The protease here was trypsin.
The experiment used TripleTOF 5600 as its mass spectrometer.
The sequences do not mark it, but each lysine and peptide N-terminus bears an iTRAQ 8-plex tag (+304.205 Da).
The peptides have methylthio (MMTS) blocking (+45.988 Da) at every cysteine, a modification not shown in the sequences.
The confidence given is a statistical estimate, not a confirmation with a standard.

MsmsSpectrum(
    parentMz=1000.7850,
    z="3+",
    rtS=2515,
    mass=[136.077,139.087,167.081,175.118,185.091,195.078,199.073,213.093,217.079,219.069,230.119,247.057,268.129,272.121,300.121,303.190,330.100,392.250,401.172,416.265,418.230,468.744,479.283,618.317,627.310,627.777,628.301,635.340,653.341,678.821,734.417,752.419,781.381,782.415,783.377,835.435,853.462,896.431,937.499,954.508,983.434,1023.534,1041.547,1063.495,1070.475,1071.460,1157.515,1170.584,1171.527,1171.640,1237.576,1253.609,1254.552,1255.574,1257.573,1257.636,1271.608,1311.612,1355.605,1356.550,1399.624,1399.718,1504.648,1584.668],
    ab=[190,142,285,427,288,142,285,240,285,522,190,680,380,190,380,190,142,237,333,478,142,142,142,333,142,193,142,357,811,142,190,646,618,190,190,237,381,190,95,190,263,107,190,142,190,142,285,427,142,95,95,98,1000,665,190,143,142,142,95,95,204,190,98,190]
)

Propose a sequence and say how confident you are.
SSSSVTTSETQPCTPSSSDYSDLQR (confidence 99%)

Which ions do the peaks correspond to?
175.12 y1, 416.27 y3, 618.32 y5, 781.38 y6, 983.43 y8, 1070.48 y9, 1157.52 y10, 1254.55 y11, 627.78 y11²⁺, 1355.61 y12, 392.25 b1, 479.28 b2, 653.34 b4, 752.42 b5, 853.46 b6, 954.51 b7, 1041.55 b8, 1170.58 b9, 1271.61 b10, 635.34 b4-H2O, 835.44 b6-H2O, 1023.53 b8-H2O, 1253.61 b10-H2O, 167.08 int PS-H2O, 185.09 int PS, 247.06 int PC, 136.08 imm. Y